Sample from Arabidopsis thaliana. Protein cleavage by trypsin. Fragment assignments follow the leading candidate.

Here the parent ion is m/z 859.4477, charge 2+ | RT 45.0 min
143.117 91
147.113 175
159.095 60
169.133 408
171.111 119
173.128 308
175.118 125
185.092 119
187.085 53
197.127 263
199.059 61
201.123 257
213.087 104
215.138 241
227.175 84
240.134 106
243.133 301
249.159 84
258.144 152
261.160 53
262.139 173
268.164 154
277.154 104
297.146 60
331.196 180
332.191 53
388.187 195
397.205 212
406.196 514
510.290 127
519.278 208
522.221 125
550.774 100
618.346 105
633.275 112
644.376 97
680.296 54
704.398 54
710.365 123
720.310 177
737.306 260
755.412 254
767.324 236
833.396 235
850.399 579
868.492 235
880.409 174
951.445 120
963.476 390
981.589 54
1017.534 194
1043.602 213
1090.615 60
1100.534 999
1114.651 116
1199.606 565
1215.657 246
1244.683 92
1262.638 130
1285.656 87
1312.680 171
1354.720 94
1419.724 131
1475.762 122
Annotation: 147.113 y1; 262.139 y2; 522.221 y4; 737.306 y6; 850.399 y7; 963.476 y8; 1100.534 y9; 550.774 y9^2; 1199.606 y10; 1312.680 y11; 1475.762 y12; 243.133 b2; 406.196 b3; 519.278 b4; 618.346 b5; 755.412 b6; 868.492 b7; 981.589 b8; 388.187 b3-H2O; 215.138 a2; 173.128 int. LS-CO; 201.123 int. LS; 227.175 int. IL; 249.159 int. LY-CO; 277.154 int. LY
Peptide: ELYLVHILSQMEDK, 99%
PTMs: none
Molecular formula: C77H124N18O24S
Mass error: +3.0 ppm
Intensity explained: 56%
Cleavages seen: 10 of 13
Measured neutral mass: 1716.881 Da
Order not fixed by the main ion series: E1-L2, S9-Q10, M11-E12